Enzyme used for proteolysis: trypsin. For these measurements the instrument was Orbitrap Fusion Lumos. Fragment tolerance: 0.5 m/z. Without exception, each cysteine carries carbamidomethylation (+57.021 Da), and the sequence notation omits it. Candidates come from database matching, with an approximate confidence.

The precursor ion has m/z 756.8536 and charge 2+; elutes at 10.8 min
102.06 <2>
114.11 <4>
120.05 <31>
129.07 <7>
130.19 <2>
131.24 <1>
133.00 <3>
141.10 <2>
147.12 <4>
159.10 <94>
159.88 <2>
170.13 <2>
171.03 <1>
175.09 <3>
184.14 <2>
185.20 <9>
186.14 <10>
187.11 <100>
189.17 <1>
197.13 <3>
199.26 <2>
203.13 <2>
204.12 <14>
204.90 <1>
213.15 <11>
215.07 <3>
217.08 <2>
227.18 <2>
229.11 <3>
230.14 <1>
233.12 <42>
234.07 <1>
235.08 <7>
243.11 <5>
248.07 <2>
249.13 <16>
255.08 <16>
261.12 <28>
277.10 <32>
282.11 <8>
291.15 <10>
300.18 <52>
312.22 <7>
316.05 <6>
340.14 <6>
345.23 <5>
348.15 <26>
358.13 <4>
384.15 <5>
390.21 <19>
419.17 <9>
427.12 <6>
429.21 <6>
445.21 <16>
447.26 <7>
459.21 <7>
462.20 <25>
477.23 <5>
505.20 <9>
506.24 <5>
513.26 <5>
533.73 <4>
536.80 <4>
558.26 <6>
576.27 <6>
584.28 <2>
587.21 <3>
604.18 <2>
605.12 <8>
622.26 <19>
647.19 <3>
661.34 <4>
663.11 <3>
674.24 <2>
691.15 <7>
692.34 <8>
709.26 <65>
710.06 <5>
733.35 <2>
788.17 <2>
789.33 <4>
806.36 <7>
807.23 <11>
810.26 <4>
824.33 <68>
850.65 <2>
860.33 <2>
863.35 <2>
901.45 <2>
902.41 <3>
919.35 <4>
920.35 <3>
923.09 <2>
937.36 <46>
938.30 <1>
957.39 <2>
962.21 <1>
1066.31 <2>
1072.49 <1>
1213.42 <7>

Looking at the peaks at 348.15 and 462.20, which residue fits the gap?
Taking the difference yields 114.05, in agreement with asparagine (N), residue mass 114.04.

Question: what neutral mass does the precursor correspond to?
Taking the proton mass 1.00728 off the m/z and then multiplying by 2 gives 1511.693 Da.

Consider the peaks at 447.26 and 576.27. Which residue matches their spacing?
For a gap of 129.01, the match is glutamate (E), with residue mass 129.04.

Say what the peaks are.
120.05 [imm. F], 129.07 [y1-H2O], 147.12 [y1], 159.10 [a2], 186.14 [y2-H2O], 187.11 [b2], 204.12 [y2], 282.11 [b3-H2O], 291.15 [y3], 300.18 [b3], 348.15 [y4], 419.17 [a4], 429.21 [b4-H2O], 445.21 [y5-NH3], 447.26 [b4], 462.20 [y5], 533.73 [y10^2+], 558.26 [b5-H2O], 576.27 [b5], 604.18 [y6-H2O], 622.26 [y6], 661.34 [a6], 692.34 [y7-NH3], 709.26 [y7], 806.36 [y8-H2O], 807.23 [y8-NH3], 824.33 [y8], 919.35 [y9-H2O], 937.36 [y9], 938.30 [y9 isotope], 1213.42 [y11]

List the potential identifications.
SVIFELDSCNGSGK 99%

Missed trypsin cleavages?
It has none.

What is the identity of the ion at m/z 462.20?
m/z 462.20 is y5: the last 5 residues (NGSGK), charge 1+.